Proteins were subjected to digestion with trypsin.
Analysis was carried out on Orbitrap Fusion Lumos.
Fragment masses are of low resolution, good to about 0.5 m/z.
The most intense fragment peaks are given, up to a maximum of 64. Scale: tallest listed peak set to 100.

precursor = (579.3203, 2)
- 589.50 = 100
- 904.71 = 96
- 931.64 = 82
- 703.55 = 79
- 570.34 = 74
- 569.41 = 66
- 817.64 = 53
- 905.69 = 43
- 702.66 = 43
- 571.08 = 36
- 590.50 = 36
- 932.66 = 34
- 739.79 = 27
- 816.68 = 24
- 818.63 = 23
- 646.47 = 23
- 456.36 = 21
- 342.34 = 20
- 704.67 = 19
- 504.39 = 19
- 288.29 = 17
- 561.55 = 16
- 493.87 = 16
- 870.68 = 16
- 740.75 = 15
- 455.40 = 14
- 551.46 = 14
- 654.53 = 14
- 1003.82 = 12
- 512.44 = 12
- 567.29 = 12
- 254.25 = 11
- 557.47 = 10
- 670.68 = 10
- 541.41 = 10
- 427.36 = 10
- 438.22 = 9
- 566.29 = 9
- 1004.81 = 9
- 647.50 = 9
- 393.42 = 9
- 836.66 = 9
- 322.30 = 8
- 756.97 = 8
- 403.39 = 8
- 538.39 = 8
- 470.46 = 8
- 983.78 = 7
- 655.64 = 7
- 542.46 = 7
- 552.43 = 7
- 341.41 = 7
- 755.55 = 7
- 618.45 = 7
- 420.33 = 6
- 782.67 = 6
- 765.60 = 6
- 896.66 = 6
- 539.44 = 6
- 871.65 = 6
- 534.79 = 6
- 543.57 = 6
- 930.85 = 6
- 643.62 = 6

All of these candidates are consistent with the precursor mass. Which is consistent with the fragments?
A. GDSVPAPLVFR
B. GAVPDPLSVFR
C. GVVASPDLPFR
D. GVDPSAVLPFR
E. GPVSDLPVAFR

Best fit: E
Tally of matched b and y ions: 6 for A, 4 for B, 5 for C, 6 for D and 14 for E.

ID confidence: confident, 99%
Ion assignments:
- b3, 254.25
- y2, 322.30
- b4, 341.41
- y3, 393.42
- b5, 456.36
- a6, 541.41
- b6-H2O, 551.46
- b6, 569.41
- precursor-H2O²⁺, 570.34
- y5, 589.50
- y5+i, 590.50
- y6, 702.66
- b8, 765.60
- y7, 817.64
- b9, 836.66
- y8, 904.71
- y8+i, 905.69
- b10, 983.78
- y9, 1003.82
- y9+i, 1004.81